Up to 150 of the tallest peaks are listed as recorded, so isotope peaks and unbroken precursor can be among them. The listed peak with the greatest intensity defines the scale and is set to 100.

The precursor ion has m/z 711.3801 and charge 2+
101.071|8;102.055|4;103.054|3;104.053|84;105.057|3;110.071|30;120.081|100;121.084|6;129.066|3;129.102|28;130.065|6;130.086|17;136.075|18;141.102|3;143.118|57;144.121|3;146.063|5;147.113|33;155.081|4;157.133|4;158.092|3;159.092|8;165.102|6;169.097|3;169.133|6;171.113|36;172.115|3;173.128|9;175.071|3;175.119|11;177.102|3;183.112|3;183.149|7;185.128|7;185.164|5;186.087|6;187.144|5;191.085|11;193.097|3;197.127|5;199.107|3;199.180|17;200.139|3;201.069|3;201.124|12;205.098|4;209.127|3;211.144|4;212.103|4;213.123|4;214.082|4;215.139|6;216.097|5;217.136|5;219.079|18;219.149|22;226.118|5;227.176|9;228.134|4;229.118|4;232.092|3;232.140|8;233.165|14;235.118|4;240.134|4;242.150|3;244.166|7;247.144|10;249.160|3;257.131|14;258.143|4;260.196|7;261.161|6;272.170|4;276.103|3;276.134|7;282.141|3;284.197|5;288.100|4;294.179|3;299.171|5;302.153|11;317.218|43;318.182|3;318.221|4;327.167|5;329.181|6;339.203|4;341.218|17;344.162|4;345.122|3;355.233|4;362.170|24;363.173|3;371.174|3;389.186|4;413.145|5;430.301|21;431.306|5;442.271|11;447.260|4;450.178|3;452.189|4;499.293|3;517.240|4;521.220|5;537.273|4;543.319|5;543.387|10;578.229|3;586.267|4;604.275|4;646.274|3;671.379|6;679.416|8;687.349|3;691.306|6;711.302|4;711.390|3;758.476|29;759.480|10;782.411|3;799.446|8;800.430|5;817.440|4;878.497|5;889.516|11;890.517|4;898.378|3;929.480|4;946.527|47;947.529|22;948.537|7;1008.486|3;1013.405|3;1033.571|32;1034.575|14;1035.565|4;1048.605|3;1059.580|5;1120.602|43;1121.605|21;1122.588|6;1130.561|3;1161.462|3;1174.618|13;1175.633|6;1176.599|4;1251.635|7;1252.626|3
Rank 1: GLMSSGMSQLIGLK, very high
Mods: none
Calculated monoisotopic mass: 1420.7418 Da
Precursor mass error: +2.7 ppm
Explained intensity: 46%
Protein match: Plakophilin-1 (PKP1, Q13835)
Residues: 580-593
Protein's organism: Homo sapiens
Labelled peaks: imm(M) (104.053), a2 (143.118), y11 (1120.602), y3 (317.218), b2 (171.113), y1 (147.113), y10 (1033.571), y7 (758.476), y1-H2O (129.102), y4 (430.301), y11 isotope (1121.605), internal MS (219.079), y1-NH3 (130.086), internal LI-CO (199.180), y10 isotope (1034.575), b3 (302.153), y8 (889.516), internal MS-CO (191.085), y5 (543.387), y7 isotope (759.480), internal LI (227.176), imm(Q) (101.071), y2 (260.196), y12 (1251.635), internal SQL (329.181), internal SQ (216.097), internal LIG (284.197), y4 isotope (431.306), internal SSG-H2O (214.082), y8 isotope (890.517), b4 (389.186), y3 isotope (318.221), internal QLI (355.233), internal QL (242.150), internal SS (175.071), internal SSG (232.092), b2 isotope (172.115), imm(M) isotope (105.057), internal SGM (276.103), b7-H2O (646.274), a2 isotope (144.121), b4-H2O (371.174), internal MS-H2O (201.069)

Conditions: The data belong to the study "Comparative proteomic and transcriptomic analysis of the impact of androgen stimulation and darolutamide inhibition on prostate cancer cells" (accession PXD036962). Material from Homo sapiens was analysed. Sample conditions: strain: VCaP; material: prostate cancer cell line. For digestion, trypsin was used. The instrument was Q Exactive Plus, and the fragmentation method was HCD.